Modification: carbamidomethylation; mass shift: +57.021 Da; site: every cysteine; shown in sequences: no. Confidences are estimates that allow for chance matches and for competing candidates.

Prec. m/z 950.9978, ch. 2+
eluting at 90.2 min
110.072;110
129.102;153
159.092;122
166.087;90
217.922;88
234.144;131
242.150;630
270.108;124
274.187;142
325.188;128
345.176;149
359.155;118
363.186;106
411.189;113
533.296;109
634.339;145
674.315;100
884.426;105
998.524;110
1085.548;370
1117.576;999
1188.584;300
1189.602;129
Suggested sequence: AGLLTEQAPGDTLTAVESK [0.90]
Modified residues: none; Elemental formula: C81H137N21O31; Precursor error: +1.1 ppm; Share of listed intensity explained: 58%; Cleavages seen: 6 of 18; Observed mass: 1899.981 Da; Residues the ladder does not order: A1-L3, L4-A8, P9-L13, A15-V16, S18-K19
Matched peaks: 234.144 [y2], 363.186 [y3], 533.296 [y5], 634.339 [y6], 1117.576 [y11], 242.150 [b3], 129.102 [y1-H2O], 345.176 [y3-H2O], 270.108 [internal-PGD], 359.155 [internal-TEQ]

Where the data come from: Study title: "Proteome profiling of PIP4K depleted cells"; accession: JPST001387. Sample species: Homo sapiens. Sample conditions: strain: U2OS; material: cells. For digestion, trypsin was used. Mass spectrometer used: Q Exactive.